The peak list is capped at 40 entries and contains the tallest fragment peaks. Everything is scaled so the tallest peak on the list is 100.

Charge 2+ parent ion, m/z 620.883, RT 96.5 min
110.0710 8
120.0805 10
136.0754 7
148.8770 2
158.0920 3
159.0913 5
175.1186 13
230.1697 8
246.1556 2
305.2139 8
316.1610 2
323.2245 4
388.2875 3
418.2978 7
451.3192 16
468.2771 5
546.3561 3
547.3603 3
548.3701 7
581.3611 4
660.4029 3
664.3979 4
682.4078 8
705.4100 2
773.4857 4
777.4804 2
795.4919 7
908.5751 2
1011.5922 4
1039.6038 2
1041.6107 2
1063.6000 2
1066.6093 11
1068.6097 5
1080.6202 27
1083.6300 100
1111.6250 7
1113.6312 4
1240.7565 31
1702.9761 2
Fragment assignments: 175.1186 = y1, 246.1556 = y2, 660.4029 = y6, 773.4857 = y7, 468.2771 = b1, 581.3611 = b2, 682.4078 = b3, 795.4919 = b4, 908.5751 = b5, 158.0920 = y1-NH3, 316.1610 = y3-NH3, 664.3979 = b3-H2O, 777.4804 = b4-H2O, 1240.7565 = precursor, 136.0754 = imm. Y, 305.2139 = cleaved tag
Sequence: [+304.2071]-YLTLLSAR
Confidence in the match: 99%
Mods: a TMTpro tag on the N-terminus
Matched intensity: 30%
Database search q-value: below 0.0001
Organism: Mus musculus

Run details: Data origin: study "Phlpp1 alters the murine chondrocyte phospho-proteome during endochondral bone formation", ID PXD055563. Sample source (organism): Mus musculus. Recorded for this sample: material: chondrocytes; extract: total protein (unenriched); fraction: 09. The digest was prepared with trypsin. Instrument | Orbitrap Fusion Lumos.